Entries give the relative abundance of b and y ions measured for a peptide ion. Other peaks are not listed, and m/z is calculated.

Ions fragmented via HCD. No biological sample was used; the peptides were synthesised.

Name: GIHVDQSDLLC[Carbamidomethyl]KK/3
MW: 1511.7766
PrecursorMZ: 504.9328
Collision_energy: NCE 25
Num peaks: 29
147.113 46 y1
171.113 70 b2
274.665 70 y4(2+)
275.208 46 y2
308.172 279 b3
325.666 46 b6(2+)
331.207 465 y5(2+)
369.182 46 b7(2+)
388.720 93 y6(2+)
407.240 93 b4
426.696 139 b8(2+)
432.236 93 y7(2+)
435.238 279 y3
483.238 46 b9(2+)
496.266 186 y8(2+)
522.267 139 b5
548.323 465 y4
553.779 256 y9(2+)
603.313 767 y10(2+)
650.326 116 b6
661.407 279 y5
671.843 999 y11(2+)
737.358 46 b7
776.433 209 y6
852.385 441 b8
863.466 93 y7
965.469 116 b9
1078.553 23 b10
1106.551 46 y9

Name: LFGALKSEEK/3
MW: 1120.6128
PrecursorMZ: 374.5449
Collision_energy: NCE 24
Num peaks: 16
147.113 90 y1
261.160 70 b2
276.155 120 y2
310.666 10 y5(2+)
318.181 20 b3
367.208 110 y6(2+)
389.218 30 b4
402.727 100 y7(2+)
405.198 10 y3
431.237 929 y8(2+)
492.230 170 y4
504.772 999 y9(2+)
620.325 180 y5
733.409 150 y6
804.446 40 y7
861.468 70 y8

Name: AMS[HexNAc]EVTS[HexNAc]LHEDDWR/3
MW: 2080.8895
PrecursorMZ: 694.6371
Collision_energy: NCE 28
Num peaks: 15
175.119 40 y1
203.085 200 b2
361.198 999 y2
476.225 110 y3
591.252 70 y4
720.295 120 y5
721.307 60 b5
730.836 10 y10(2+)
857.354 330 y6
940.413 140 y12(2+)
970.438 80 y7
1260.549 30 y8
1361.597 50 y9
1362.609 40 b9
1460.665 10 y10

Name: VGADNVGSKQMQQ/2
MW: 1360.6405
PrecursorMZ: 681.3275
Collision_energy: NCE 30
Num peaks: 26
147.076 579 y1
157.097 160 b2
228.134 90 b3
275.135 130 y2
343.161 170 b4
406.175 60 y3
457.204 190 b5
478.743 30 b10(2+)
534.234 70 y4
544.264 50 b11(2+)
556.273 180 b6
567.764 10 y10(2+)
608.293 80 b12(2+)
613.294 130 b7
662.329 100 y5
700.326 170 b8
749.361 120 y6
806.383 999 y7
905.451 160 y8
956.480 90 b10
1019.494 100 y9
1087.520 120 b11
1134.521 70 y10
1205.558 10 y11
1215.579 200 b12
1262.579 30 y12

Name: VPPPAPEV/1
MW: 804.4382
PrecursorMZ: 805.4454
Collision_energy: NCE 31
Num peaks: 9
197.128 160 b2
294.181 60 b3
344.182 180 y3
415.219 30 y4
462.271 150 b5
512.271 90 y5
609.324 999 y6
688.366 20 b7
706.377 589 y7